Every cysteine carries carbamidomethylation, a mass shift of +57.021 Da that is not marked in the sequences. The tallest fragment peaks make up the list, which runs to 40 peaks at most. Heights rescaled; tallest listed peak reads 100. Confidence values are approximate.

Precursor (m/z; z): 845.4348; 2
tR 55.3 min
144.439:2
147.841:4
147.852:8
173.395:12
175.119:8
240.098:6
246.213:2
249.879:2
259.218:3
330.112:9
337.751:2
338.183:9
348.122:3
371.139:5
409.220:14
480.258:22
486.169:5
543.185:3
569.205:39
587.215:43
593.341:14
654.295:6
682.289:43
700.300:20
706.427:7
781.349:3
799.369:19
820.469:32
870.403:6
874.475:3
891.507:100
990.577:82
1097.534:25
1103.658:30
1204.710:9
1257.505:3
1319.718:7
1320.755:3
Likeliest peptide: (-17.03)-QQMDTLVANLLAAYR (0.99)
Modified residues: cyclisation to pyroglutamate on the N-terminus; Molecular formula: C74H120N20O23S; Error: -0.3 ppm; Matched intensity: 90%; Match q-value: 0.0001; Protein: Neutral endopeptidase (pepO, A0A0D8FS07); Location: 352-366; Protein's organism: Ferrimicrobium acidiphilum; Measured neutral mass: 1688.855 Da
Fragment assignments: 175.119 [y1], 338.183 [y2], 409.220 [y3], 480.258 [y4], 593.341 [y5], 706.427 [y6], 820.469 [y7], 891.507 [y8], 990.577 [y9], 1103.658 [y10], 1204.710 [y11], 240.098 [b2], 371.139 [b3], 486.169 [b4], 587.215 [b5], 700.300 [b6], 799.369 [b7], 870.403 [b8], 1097.534 [b10], 874.475 [y8-17], 569.205 [b5-18], 682.289 [b6-18], 330.112 [MDT-18 internal], 348.122 [MDT internal]

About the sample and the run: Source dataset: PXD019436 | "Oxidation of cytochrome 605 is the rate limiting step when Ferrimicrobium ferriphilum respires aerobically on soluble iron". Sample origin: Ferrimicrobium acidiphilum DSM 19497. The protease used was trypsin. Fragment spectra were generated by HCD and measured on Orbitrap Fusion.